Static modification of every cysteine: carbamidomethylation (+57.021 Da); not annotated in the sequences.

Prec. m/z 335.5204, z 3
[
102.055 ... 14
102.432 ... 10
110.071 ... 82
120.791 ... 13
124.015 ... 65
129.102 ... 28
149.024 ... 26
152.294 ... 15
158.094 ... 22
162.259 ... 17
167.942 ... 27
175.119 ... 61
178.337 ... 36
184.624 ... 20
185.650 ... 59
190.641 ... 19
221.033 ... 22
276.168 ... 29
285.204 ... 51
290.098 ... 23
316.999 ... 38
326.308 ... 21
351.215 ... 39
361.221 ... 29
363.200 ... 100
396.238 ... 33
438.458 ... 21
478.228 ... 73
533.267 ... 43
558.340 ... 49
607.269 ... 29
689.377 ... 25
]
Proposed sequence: RKLEDSTR - very high, 99%
PTMs: none
Chemical formula: C40H73N15O15
Theoretical neutral mass: 1003.5411 Da
Mass error: -1.7 ppm
Explained intensity: 35%
Bonds covered: 6 of 7
Observed mass: 1003.539 Da
Residues whose order the peaks leave open: R1-K2
Peak annotations: 175.119 = y1; 276.168 = y2; 363.200 = y3; 478.228 = y4; 607.269 = y5; 285.204 = b2; 158.094 = y1-NH3; 190.641 = b3-H2O^2+; 102.055 = imm(E)

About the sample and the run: Digestion enzyme: trypsin. The instrument was Q Exactive.